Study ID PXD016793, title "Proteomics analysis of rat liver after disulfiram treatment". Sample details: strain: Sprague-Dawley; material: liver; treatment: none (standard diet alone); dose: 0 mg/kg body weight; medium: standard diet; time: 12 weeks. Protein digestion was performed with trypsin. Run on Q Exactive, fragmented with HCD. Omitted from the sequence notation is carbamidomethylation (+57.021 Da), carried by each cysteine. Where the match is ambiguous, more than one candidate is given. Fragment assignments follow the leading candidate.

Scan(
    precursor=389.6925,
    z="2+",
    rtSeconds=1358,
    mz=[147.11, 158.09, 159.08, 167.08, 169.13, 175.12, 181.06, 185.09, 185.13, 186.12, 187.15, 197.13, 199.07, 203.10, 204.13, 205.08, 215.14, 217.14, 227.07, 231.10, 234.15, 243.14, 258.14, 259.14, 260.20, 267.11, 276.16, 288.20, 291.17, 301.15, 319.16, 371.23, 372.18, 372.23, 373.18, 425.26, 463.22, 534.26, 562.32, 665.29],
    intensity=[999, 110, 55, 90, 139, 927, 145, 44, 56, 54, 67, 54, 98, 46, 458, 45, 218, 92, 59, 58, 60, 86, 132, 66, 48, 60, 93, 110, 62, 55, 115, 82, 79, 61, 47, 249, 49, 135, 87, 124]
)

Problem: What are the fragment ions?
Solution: y1 +K at 147.11; y2 +S at 234.15; y4 +DN at 463.22; y5 +A at 534.26; y6 +M at 665.29; a2 at 217.14

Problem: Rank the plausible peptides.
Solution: IMADNSK (very strong, 98%)

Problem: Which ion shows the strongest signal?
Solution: The m/z 147.11 peak is y1, meaning the last residue (K), charge 1+.

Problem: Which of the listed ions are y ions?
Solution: y1, y2, y4, y5 and y6.

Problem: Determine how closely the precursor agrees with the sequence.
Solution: The m/z calculates to 389.6918, so the error is +1.7 ppm.